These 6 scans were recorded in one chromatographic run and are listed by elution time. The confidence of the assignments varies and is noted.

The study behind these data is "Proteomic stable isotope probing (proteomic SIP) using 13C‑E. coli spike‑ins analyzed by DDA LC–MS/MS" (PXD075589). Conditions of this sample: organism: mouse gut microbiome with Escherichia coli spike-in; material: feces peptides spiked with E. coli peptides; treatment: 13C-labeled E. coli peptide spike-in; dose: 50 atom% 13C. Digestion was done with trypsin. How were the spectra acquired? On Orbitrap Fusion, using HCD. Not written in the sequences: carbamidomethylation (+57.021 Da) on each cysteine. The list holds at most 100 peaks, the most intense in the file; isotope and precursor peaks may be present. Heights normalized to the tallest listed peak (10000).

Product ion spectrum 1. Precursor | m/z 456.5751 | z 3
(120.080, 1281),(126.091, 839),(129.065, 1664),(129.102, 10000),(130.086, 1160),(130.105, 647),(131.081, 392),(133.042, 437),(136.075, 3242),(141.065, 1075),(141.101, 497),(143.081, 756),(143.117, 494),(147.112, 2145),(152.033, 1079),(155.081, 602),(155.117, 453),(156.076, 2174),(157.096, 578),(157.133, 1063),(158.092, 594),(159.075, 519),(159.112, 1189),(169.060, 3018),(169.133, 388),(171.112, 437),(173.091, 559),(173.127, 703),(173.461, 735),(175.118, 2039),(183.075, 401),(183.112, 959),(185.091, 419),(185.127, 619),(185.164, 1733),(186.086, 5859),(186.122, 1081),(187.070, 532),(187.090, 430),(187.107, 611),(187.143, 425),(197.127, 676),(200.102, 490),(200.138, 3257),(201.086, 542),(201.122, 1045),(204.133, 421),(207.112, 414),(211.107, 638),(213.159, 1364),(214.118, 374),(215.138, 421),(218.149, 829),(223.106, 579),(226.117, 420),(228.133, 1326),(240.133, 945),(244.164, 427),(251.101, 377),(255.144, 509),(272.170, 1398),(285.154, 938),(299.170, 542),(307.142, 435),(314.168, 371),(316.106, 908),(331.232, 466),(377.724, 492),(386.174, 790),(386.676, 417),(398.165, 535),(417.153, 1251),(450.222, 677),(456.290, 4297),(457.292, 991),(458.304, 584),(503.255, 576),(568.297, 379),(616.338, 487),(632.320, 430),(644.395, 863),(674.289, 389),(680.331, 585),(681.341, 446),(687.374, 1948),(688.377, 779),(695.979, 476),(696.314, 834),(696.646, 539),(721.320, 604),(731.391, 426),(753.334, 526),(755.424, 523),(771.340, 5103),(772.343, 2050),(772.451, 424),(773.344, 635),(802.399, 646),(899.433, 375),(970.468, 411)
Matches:
* GQVLAKPGTVTCH: high
Fragment assignments:
- 133.042: imm(C(cam))
- 156.076: y1
- 158.092: a2
- 169.060: b2-NH3
- 186.086: b2
- 187.090: b2 M+1
- 285.154: b3
- 316.106: y2
- 386.174: y7++
- 386.676: y7++ M+1
- 417.153: y3
- 450.222: y8++
- 674.289: y6
- 753.334: y7-H2O
- 771.340: y7
- 772.343: y7 M+1
- 773.344: y7 M+2
- 899.433: y8
- 970.468: y9

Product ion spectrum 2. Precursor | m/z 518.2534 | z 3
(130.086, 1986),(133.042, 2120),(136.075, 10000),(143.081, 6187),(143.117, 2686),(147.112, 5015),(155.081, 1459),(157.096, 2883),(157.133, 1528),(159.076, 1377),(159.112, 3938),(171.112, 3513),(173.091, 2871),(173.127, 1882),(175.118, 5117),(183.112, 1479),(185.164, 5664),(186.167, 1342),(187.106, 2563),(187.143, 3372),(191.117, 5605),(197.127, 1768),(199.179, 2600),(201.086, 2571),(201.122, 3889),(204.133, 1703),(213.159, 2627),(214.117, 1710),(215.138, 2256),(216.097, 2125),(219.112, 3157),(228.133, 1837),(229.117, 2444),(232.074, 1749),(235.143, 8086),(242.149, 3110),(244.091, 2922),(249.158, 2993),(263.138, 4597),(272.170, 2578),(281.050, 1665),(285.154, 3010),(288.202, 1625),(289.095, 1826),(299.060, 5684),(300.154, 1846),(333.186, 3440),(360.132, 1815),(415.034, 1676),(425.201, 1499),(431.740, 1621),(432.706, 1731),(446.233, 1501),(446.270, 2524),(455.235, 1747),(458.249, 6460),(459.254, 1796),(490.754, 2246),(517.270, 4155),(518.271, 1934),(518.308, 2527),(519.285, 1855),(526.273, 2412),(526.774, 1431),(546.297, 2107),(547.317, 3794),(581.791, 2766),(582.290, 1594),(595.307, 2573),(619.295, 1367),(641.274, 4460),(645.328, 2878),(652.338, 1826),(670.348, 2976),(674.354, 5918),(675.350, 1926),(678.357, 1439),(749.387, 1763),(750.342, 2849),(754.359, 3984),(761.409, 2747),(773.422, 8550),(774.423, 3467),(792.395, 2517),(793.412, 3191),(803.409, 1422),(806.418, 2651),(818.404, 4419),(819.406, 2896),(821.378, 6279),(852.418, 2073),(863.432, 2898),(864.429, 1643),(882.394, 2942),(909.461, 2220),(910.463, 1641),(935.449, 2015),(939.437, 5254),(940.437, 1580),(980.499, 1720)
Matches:
* AAACQAAGGTVHPWR: fairly high
Fragment assignments:
- 133.042: imm(C(cam))
- 143.081: b2
- 175.118: y1
- 214.117: b3
- 446.233: y8-H2O++
- 455.235: y8++
- 458.249: y3
- 459.254: y3 M+1
- 490.754: y9++
- 526.273: y10++
- 526.774: y10++ M+1
- 581.791: y11-NH3++
- 582.290: y11-NH3++ M+1
- 595.307: y4
- 909.461: y8
- 910.463: y8 M+1
- 980.499: y9

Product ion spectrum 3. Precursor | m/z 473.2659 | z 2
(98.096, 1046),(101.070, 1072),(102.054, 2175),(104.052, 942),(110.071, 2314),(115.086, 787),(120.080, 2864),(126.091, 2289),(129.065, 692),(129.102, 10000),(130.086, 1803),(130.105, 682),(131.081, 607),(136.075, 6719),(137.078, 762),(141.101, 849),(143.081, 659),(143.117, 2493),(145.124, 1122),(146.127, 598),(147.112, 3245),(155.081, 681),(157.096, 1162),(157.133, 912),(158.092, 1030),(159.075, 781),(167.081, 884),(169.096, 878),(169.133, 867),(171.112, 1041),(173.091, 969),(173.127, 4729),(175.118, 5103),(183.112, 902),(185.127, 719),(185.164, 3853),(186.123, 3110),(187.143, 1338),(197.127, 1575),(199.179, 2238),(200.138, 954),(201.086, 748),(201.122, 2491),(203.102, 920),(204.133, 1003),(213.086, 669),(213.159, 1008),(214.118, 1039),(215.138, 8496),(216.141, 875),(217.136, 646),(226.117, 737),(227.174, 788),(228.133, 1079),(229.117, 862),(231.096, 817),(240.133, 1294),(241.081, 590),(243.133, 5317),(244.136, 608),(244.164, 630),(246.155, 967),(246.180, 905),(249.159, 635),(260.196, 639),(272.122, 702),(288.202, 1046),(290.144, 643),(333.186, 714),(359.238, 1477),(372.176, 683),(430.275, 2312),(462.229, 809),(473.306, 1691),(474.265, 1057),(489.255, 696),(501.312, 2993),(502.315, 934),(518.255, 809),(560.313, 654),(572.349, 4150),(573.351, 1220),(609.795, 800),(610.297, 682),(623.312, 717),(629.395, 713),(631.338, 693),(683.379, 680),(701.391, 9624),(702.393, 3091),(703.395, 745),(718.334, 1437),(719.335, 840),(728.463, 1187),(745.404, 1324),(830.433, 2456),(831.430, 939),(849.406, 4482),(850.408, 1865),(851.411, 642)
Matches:
* LEEAAAALR selected as M+2: high
Fragment assignments:
- 102.054: imm(E)
- 158.092: y1-NH3
- 175.118: y1
- 214.118: int AAA
- 215.138: a2
- 216.141: a2 M+1
- 243.133: b2
- 244.136: b2 M+1
- 272.122: int EAA
- 288.202: y2
- 359.238: y3
- 372.176: b3
- 430.275: y4
- 501.312: y5
- 502.315: y5 M+1
- 572.349: y6
- 573.351: y6 M+1
- 683.379: y7-H2O
- 701.391: y7
- 702.393: y7 M+1
- 703.395: y7 M+2
- 830.433: y8
- 831.430: y8 M+1

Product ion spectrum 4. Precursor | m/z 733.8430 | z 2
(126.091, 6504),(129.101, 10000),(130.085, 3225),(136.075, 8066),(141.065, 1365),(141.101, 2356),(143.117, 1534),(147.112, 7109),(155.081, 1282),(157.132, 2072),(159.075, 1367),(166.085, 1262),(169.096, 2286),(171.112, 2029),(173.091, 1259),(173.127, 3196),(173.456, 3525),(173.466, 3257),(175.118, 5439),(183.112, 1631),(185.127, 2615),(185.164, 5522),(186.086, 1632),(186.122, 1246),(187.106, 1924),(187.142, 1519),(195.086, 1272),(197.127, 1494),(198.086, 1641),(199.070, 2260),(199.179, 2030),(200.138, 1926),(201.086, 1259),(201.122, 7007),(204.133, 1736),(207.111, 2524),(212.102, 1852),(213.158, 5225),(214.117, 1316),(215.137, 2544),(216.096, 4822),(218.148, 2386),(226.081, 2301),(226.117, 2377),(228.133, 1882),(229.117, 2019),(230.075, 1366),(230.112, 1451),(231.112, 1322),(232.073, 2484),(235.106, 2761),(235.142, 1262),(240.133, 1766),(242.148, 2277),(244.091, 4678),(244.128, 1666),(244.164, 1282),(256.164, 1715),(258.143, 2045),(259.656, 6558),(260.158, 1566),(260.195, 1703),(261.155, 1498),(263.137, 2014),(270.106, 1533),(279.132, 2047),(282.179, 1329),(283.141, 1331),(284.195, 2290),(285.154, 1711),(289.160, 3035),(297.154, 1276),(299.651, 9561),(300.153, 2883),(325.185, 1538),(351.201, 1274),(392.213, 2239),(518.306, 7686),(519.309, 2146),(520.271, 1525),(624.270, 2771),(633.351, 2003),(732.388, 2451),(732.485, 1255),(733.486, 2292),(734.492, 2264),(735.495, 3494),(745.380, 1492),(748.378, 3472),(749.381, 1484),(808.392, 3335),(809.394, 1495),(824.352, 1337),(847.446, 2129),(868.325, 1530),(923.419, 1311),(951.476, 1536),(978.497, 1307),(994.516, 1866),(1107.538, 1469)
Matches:
* NENDFVDIQGTSK: fairly high
Fragment assignments:
- 129.101: y1-H2O
- 130.085: y1-NH3
- 147.112: y1
- 216.096: a2
- 226.081: b2-H2O
- 244.091: b2
- 392.213: y4
- 520.271: y5
- 633.351: y6
- 748.378: y7
- 749.381: y7 M+1
- 847.446: y8
- 994.516: y9

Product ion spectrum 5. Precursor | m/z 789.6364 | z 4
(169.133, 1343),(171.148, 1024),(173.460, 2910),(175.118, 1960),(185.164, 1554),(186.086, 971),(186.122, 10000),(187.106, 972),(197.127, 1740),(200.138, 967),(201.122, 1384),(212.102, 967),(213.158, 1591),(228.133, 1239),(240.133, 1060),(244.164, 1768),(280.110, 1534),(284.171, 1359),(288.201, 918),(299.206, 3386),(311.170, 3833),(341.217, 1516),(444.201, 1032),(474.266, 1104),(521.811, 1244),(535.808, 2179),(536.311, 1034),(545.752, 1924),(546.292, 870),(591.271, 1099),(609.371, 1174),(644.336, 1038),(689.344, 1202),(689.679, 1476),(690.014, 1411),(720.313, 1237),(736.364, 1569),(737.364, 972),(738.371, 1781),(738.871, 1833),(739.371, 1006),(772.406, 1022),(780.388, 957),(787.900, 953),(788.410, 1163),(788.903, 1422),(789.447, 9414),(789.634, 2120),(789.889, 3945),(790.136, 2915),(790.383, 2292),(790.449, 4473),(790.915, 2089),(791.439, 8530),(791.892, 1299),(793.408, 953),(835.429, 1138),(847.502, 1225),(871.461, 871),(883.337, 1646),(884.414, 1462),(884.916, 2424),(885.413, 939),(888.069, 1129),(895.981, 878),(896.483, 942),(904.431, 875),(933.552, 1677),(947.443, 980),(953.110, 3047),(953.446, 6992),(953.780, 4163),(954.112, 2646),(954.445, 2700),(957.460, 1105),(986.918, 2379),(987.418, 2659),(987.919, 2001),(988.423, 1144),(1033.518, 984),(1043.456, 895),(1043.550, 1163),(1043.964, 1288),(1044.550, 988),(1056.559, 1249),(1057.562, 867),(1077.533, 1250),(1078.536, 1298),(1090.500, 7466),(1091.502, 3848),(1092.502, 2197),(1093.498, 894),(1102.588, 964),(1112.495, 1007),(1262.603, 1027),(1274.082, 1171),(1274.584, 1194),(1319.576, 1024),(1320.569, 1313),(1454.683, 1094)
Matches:
* LGKPVNPNLHVGICGE(me)HGGDPSSVEFCHK: very low
Fragment assignments:
- 284.171: y2
- 299.206: b3
- 311.170: int PVN
- 444.201: y3
- 535.808: b10++
- 536.311: b10++ M+1
- 545.752: y9++
- 591.271: y4
- 609.371: b6
- 689.344: b20+++
- 689.679: b20+++ M+1
- 690.014: b20+++ M+2
- 720.313: y5
- 789.634: precursor++++
- 789.889: precursor++++ M+1
- 790.136: precursor++++ M+2
- 790.383: precursor++++ M+3
- 933.552: b9
- 953.110: y26+++
- 953.446: y26+++ M+1
- 953.780: y26+++ M+2
- 954.112: y26+++ M+3
- 1033.518: b20++
- 1043.456: y19++
- 1043.964: y19++ M+1
- 1090.500: y9
- 1091.502: y9 M+1
- 1092.502: y9 M+2
- 1093.498: y9 M+3
- 1274.082: y23++
- 1274.584: y23++ M+1
- 1319.576: y12
- 1320.569: y12 M+1

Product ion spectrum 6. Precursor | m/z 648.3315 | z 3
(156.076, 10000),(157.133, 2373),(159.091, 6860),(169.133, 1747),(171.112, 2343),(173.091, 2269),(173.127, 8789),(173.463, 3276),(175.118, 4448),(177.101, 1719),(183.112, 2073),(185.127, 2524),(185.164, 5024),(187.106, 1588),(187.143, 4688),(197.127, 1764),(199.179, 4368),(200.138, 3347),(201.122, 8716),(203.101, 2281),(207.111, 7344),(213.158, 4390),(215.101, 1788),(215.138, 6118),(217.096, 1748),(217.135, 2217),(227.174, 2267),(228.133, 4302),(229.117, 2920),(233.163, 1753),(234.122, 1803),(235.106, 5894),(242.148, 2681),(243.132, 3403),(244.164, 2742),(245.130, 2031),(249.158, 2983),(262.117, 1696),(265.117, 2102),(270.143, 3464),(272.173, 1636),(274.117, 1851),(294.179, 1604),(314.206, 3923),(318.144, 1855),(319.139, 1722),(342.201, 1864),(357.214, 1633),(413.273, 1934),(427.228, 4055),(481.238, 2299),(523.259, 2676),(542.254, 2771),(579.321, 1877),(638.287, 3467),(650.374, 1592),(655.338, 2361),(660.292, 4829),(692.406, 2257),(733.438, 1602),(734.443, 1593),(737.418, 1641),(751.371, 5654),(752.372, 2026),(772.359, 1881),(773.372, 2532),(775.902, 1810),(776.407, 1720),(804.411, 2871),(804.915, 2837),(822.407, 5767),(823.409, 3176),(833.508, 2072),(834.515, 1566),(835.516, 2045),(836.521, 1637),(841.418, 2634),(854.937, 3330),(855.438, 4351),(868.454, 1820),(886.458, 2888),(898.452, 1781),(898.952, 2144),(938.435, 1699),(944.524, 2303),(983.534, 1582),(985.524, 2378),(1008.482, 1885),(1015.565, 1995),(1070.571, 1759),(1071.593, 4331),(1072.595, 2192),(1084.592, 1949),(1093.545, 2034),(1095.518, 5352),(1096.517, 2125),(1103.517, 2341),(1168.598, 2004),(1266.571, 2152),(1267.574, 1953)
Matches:
* FSTGGTNRPAIWIDTGIH: high
Fragment assignments:
- 156.076: y1
- 159.091: imm(W)
- 207.111: a2
- 217.096: b2-H2O
- 235.106: b2
- 318.144: b3-H2O
- 427.228: y4
- 542.254: y5
- 655.338: y6
- 775.902: y14++
- 776.407: y14++ M+1
- 804.411: y15++
- 804.915: y15++ M+1
- 841.418: y7
- 854.937: y16++
- 855.438: y16++ M+1
- 898.452: y17++
- 898.952: y17++ M+1